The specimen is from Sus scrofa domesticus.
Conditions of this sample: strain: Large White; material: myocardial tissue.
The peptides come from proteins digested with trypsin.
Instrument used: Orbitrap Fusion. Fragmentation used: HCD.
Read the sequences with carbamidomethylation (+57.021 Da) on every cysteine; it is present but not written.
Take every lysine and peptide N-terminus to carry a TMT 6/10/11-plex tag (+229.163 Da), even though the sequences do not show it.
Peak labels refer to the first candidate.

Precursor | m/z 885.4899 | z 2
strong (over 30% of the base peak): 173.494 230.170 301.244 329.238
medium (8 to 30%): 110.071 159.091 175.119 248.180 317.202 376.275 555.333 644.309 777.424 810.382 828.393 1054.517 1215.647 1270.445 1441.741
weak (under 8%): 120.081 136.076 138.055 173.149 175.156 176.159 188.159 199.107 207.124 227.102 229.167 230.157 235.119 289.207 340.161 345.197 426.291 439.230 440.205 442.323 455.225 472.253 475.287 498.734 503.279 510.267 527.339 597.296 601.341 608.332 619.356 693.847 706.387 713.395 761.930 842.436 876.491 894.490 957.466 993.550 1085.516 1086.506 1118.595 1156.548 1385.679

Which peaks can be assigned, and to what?
immonium F (120.081), y1 (175.119), cleaved tag (230.170), a1 (301.244), b1 (329.238), int(PGGQ) (340.161), b2 (426.291), int(PGGQV) (439.230), int(PGGQVA) (510.267), a3 (527.339), b3 (555.333), y5-H2O (601.341), y12++ (608.332), y5 (619.356), y6 (706.387), y7 (777.424), y8 (876.491), b7 (894.490), b8 (993.550), y11 (1118.595), y12 (1215.647), y14 (1441.741)

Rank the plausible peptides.
VPEPGGQVASPLFSR
Conf.: 0.99
Likely also present: DSPDPSWAALPPHPDEGALPAER, charge 3, m/z 885.44; its peaks: y4 (472.253), b4 (644.309), y7 (713.395), b6 (828.393), y8 (842.436), y9 (957.466), y10 (1054.517), b8 (1085.516), b9 (1156.548), y13 (1385.679)